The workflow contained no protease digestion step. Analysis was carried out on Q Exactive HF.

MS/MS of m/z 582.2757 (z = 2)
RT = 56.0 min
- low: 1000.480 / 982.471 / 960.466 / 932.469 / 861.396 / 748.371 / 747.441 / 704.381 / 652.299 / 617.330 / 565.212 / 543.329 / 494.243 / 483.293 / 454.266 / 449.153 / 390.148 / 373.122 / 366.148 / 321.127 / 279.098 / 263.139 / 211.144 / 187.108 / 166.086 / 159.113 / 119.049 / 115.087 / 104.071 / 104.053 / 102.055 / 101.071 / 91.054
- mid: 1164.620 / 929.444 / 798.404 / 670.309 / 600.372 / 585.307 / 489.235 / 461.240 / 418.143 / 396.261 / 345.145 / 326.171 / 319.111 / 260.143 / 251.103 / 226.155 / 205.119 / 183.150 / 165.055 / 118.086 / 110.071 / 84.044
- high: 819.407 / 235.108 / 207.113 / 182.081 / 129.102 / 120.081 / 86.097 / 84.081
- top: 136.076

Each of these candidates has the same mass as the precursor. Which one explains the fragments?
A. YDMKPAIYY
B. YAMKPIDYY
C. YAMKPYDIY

YAMKPIDYY, choice B. b and y ion matches: 6 for A, 12 for B and 9 for C.

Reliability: 0.99
Peak assignments: 84.081 immonium K-17 | 86.097 immonium L/I | 104.053 immonium M | 136.076 immonium Y | 182.081 y1 | 183.150 int PI-28 | 207.113 a2 | 211.144 int PI | 226.155 int KP | 235.108 b2 | 251.103 int DY-28 | 260.143 int MK | 279.098 int DY | 326.171 int PID | 345.145 y2 | 366.148 b3 | 454.266 int KPID | 489.235 int PIDY | 494.243 b4 | 652.299 y5-18 | 670.309 y5 | 704.381 b6 | 798.404 y6 | 819.407 b7 | 929.444 y7 | 982.471 b8 | 1000.480 y8